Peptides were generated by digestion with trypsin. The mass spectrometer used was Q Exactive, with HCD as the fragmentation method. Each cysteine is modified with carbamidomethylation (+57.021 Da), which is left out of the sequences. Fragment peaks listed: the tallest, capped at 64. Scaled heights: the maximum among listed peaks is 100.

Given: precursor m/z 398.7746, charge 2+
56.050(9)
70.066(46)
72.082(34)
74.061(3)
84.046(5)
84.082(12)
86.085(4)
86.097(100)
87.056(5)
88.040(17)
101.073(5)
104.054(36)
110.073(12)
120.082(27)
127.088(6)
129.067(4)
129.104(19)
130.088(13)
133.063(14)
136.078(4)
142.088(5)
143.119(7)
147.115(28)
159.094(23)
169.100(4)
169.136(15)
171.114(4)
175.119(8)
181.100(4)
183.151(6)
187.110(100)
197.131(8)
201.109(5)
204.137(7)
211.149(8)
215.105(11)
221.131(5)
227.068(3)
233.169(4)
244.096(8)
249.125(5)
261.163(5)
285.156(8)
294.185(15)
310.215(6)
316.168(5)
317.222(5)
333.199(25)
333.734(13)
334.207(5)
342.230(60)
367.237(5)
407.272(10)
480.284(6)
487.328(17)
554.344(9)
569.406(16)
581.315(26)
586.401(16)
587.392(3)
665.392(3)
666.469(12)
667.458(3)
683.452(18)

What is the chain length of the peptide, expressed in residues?
8 residues.

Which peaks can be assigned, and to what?
147.12	y1
204.14	y2
317.22	y3
487.33	y5
586.40	y6
683.45	y7
342.23	y7++
211.15	b2
310.22	b3
367.24	b4
129.10	y1-H2O
130.09	y1-NH3
187.11	y2-NH3
183.15	a2
143.12	internal GL-CO
169.14	internal PV-CO
171.11	internal GL
197.13	internal PV
70.07	imm(P)
72.08	imm(V)
84.08	imm(K-NH3)
86.10	imm(L/I)

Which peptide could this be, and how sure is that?
- IPVGLLGK: high, 99%

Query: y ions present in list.
y1, y2, y3, y5, y6 and y7.

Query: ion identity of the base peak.
The peak at m/z 187.110 is assigned to y2-NH3, which represents the last 2 residues (GK), charge 1+ after loss of ammonia.